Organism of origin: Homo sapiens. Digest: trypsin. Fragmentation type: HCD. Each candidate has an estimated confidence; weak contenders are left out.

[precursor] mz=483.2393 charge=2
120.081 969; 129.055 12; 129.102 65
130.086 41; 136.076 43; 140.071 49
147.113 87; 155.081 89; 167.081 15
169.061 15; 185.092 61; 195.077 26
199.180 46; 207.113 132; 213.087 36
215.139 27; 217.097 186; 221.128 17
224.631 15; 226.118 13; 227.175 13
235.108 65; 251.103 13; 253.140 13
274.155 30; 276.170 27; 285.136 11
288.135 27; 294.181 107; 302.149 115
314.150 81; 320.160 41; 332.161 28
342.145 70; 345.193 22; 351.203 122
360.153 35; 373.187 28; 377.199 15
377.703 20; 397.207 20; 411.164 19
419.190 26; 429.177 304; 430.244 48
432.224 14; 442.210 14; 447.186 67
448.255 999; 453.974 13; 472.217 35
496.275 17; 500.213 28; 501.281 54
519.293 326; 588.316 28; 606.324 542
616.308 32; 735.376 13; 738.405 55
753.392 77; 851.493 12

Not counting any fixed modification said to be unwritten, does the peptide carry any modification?
Reportable modification: yes; cyclisation to pyroglutamate on the N-terminus.

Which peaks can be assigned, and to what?
448.255: y4; 120.081: Imm-F; 606.324: y6; 519.293: y5; 429.177: b4-H2O; 217.097: internal-FS-H2O; 207.113: internal-FS-CO; 351.203: y3; 302.149: internal-PGF; 294.181: y2; 155.081: internal-PG; 147.113: y1; 753.392: y7; 342.145: b3-H2O; 447.186: b4; 129.102: y1-H2O; 235.108: internal-FS; 185.092: a2; 430.244: y4-H2O; 130.086: y1-NH3; 213.087: b2; 360.153: b3; 500.213: b5-H2O; 373.187: internal-APGF; 588.316: y6-H2O; 332.161: a3; 276.170: y2-H2O; 419.190: a4; 195.077: b2-H2O; 377.199: y7(2+); 224.631: y4(2+); 226.118: internal-APG; 735.376: y7-H2O

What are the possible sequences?
1. (-17.03)-QTFSAPGFK: 0.99

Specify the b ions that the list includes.
b2, b3 and b4.

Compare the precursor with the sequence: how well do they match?
The error is -1.4 ppm relative to the theoretical m/z of 483.2400.

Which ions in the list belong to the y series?
y1, y2, y3, y4, y5, y6 and y7.